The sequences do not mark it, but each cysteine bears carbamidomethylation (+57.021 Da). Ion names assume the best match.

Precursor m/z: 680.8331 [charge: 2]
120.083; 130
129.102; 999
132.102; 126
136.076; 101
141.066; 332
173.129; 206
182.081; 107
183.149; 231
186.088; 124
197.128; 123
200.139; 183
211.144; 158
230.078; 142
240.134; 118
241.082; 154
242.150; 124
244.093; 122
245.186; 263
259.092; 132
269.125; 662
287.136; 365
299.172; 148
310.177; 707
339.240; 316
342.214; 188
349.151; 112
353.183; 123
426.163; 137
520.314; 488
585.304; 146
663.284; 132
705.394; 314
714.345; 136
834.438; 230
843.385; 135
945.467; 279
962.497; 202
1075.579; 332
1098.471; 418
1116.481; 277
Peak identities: [(132.102, "y1 +L"), (245.186, "y2 +L"), (200.139, "b2 +AK"), (342.214, "b4 +AA"), (585.304, "b7 +AGD"), (714.345, "b8 +E"), (843.385, "b9 +E"), (1116.481, "b12 +EGS"), (1098.471, "b12-H2O")]
Top hit: AKAAAGDEEEGSLL
Match probability: 99%
Mods: none | Molecular formula: C56H93N15O24 | Monoisotopic mass: 1359.6518 Da | Bond coverage: 7 of 13 | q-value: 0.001 | Protein: U3 small nucleolar RNA-associated protein 18 homolog (B0280.9, P42000) | Residues: 73-86 | Species: Caenorhabditis elegans | Precursor neutral mass: 1359.652 Da | Order taken from the database: A1-K2, A5-D7, E10-S12

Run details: The specimen is from Caenorhabditis elegans. Recorded for this sample: strain: syp-4::ha(ie29); gfp::cosa-1(meIs8); genotype: HA-tagged SYP-4, GFP-tagged COSA-1; material: meiotic nuclei from germline; time: young adult (48 hours after L1); medium: peptone-enriched nematode growth medium with E. coli OP50; treatment: bait: anti-HA antibody (SYP-4::HA); extract: anti-HA immunoprecipitation, in-gel digestion. Protease used: chymotrypsin.